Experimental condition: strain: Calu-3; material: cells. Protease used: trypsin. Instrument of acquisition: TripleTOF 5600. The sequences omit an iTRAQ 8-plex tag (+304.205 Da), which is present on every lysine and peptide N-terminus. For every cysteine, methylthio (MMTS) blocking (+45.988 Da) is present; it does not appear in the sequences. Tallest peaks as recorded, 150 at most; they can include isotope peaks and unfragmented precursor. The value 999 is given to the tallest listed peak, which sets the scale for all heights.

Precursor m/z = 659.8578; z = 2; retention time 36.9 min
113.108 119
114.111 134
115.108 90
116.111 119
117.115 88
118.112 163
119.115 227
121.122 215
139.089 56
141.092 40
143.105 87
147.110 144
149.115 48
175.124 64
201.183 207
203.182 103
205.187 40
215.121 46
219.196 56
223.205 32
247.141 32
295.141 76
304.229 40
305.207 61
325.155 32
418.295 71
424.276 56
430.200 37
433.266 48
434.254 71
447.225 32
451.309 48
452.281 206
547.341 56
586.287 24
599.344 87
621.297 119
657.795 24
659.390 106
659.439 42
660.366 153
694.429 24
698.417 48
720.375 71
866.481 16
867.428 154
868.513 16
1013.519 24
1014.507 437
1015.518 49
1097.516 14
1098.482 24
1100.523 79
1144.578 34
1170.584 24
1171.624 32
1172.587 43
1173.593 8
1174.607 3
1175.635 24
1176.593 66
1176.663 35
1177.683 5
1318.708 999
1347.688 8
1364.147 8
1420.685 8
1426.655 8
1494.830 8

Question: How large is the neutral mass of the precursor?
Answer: From (m/z − 1.00728) × 2 we get 1317.701 Da.

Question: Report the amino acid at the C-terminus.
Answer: It is arginine (R).

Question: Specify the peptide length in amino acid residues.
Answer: 9 residues long.

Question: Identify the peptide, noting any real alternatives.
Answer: FFVSSSQGR
Match confidence: very high, 99%

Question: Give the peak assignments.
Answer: 113.11 reporter; 114.11 reporter; 115.11 reporter; 116.11 reporter; 117.12 reporter; 118.11 reporter; 119.12 reporter; 121.12 reporter; 424.28 a1; 430.20 y4-NH3; 447.23 y4; 452.28 b1; 599.34 b2; 621.30 y6; 698.42 b3; 720.38 y7; 867.43 y8; 1144.58 b8; 1318.71 parent

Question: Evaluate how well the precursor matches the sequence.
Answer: The error is +2.0 ppm, given a calculated m/z of 659.8565.